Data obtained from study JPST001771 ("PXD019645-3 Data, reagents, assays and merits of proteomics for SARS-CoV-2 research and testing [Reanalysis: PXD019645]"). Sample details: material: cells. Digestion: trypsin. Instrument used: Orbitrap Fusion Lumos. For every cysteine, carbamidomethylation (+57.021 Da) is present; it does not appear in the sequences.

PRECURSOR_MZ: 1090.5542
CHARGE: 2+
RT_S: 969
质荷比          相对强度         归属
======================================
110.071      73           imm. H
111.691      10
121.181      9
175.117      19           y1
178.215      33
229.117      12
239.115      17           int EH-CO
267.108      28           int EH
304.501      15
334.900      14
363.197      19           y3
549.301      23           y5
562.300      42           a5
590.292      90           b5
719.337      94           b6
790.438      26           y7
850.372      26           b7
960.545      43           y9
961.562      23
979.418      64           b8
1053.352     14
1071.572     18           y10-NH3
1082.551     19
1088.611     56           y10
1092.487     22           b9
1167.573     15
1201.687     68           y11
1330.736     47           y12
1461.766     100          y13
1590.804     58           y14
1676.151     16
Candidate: [-17.0265]-QVLEHEMEIQGLLQSVSTR
Match confidence: high
Modifications: cyclisation to pyroglutamate on the N-terminus
Molecular formula: C93H154N26O32S
Calculated monoisotopic mass: 2179.0943 Da
Mass error: -0.2 ppm
Bond coverage: 10 of 18
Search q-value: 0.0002
Order not shown by the fragments: Q1-H5, G11-L12, L13-Q14, S15-V16, S17-T18